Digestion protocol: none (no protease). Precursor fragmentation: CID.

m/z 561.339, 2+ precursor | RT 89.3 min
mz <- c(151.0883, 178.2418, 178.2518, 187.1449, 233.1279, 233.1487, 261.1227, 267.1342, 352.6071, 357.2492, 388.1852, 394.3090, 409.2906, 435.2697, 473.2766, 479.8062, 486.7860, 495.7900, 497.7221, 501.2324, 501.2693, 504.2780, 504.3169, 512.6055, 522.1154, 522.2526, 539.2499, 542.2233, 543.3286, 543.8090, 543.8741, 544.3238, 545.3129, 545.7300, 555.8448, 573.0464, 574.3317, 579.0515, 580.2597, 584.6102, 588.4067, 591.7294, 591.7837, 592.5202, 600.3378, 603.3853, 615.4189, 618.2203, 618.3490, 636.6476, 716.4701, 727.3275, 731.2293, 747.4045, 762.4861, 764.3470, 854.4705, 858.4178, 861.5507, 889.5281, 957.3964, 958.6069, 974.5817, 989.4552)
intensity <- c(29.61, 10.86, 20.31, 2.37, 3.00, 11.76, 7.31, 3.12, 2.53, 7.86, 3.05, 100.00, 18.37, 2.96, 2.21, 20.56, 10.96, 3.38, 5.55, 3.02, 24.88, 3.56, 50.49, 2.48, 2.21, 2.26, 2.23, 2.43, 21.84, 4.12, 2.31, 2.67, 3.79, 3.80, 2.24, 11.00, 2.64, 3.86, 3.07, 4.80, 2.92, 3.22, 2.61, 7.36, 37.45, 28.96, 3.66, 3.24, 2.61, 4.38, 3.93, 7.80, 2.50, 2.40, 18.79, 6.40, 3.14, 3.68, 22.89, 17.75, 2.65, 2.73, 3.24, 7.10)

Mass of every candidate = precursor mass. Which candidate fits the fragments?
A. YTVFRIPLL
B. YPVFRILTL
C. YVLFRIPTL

B = YPVFRILTL.

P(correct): 99%
Annotated peaks: 233.13 a2; 233.15 y2; 261.12 b2; 479.81 y8(2+); 486.79 b8-18(2+); 495.79 b8(2+); 615.42 y5; 762.49 y6; 861.55 y7; 889.53 b7; 958.61 y8
Further peaks fit a co-eluting peptide: EYLIVFPKL, charge 2, m/z 561.33; its peaks: 357.25 y3; 504.32 y4; 603.39 y5; 618.35 b5; 716.47 y6